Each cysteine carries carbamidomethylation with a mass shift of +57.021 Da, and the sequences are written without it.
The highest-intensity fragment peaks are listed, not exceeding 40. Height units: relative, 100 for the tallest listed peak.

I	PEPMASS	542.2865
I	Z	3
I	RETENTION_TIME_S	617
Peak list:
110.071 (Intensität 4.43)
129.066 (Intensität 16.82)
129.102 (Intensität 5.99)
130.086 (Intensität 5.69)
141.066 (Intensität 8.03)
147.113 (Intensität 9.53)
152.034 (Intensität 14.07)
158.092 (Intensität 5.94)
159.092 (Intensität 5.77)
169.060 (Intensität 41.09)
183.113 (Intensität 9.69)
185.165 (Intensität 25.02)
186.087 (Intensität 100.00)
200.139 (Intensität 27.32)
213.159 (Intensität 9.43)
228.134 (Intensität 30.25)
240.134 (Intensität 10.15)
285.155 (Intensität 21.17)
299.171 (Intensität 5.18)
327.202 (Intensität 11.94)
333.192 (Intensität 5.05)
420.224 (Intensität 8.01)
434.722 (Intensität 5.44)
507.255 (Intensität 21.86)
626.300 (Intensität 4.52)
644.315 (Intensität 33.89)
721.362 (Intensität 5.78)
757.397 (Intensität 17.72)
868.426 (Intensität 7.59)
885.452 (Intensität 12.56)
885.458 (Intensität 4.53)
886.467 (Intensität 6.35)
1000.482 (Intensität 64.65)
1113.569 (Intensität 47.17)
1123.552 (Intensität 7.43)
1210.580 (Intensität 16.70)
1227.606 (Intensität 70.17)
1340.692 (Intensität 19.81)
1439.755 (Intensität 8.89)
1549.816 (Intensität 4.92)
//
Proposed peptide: GQVINLDQLHSSWK
P(correct): 99%
Modified residues: none
Formula: C72H113N21O22
Precursor mass error: +0.5 ppm
Cleavages seen: 12 of 13
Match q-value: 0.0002
Fragment annotation:
| m/z | ion |
|---|---|
| 110.071 | Imm-H |
| 129.102 | y1-H2O |
| 130.086 | y1-NH3 |
| 147.113 | y1 |
| 158.092 | a2 |
| 159.092 | Imm-W |
| 169.060 | b2-NH3 |
| 185.165 | internal VI-CO |
| 186.087 | b2 |
| 200.139 | internal QV-CO |
| 213.159 | internal VI |
| 228.134 | internal QV |
| 285.155 | b3 |
| 327.202 | internal VIN |
| 333.192 | y2 |
| 420.224 | y3 |
| 434.722 | y7-NH3(2+) |
| 507.255 | y4 |
| 626.300 | y5-H2O |
| 644.315 | y5 |
| 757.397 | y6 |
| 868.426 | y7-NH3 |
| 885.458 | y7 |
| 1000.482 | y8 |
| 1113.569 | y9 |
| 1210.580 | y10-NH3 |
| 1227.606 | y10 |
| 1340.692 | y11 |
| 1439.755 | y12 |
| 1549.816 | y13-H2O |

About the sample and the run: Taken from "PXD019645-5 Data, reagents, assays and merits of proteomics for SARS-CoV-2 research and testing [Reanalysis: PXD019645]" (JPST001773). Proteins were subjected to digestion with trypsin. Spectrometer: Orbitrap Fusion Lumos.